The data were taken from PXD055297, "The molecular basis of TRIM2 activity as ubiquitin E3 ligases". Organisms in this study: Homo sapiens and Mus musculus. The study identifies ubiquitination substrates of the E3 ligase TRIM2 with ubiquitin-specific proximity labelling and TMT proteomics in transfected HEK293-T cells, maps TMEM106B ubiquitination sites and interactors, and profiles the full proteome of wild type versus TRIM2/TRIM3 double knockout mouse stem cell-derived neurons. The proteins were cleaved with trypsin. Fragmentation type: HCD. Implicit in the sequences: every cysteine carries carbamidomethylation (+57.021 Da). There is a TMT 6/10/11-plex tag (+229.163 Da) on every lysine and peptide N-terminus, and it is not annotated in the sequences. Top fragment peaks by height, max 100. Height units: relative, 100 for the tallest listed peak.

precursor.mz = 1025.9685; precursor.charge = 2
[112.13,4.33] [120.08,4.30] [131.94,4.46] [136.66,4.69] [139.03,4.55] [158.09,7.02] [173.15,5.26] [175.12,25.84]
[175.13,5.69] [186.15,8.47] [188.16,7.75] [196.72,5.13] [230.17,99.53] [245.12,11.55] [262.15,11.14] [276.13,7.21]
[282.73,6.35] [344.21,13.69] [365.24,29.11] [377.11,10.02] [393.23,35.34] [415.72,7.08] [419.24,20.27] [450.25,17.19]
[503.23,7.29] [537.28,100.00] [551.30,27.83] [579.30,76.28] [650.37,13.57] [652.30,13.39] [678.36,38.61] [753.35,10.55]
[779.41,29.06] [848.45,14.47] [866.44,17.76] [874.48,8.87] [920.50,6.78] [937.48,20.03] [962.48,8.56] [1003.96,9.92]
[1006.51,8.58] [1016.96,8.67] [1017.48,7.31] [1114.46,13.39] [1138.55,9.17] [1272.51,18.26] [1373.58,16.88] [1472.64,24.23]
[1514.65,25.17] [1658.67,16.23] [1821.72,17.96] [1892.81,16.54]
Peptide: YGEVTSASNCTDFQSR (very strong)
Formula: C82[13C]4H132N23[15N]O32S | Mass error: -2.0 ppm | Intensity explained: 78% | Source protein: Serine--tRNA ligase, mitochondrial (Sars2, Q9JJL8) | Species: Mus musculus | Neutral mass: 2049.922 Da | Residues the ladder does not order: S8-N9, F13-Q14
Labelled peaks:
  175.12 y1 +R
  262.15 y2 +S
  537.28 y4 +FQ
  652.30 y5 +D
  753.35 y6 +T
  1114.46 y9 +SNC
  1272.51 y11 +SA
  1373.58 y12 +T
  1472.64 y13 +V
  393.23 b1 +Y
  450.25 b2 +G
  579.30 b3 +E
  678.36 b4 +V
  779.41 b5 +T
  866.44 b6 +S
  937.48 b7 +A
  1138.55 b9 +SN
  1514.65 b12 +CTD
  158.09 y1-NH3
  245.12 y2-NH3
  1006.51 b8-H2O
  365.24 a1
  551.30 a3
  650.37 a4
  1016.96 precursor-H2O 2+
  276.13 internal FQ
  377.11 internal CTD
  120.08 imm(F)
  230.17 whole tag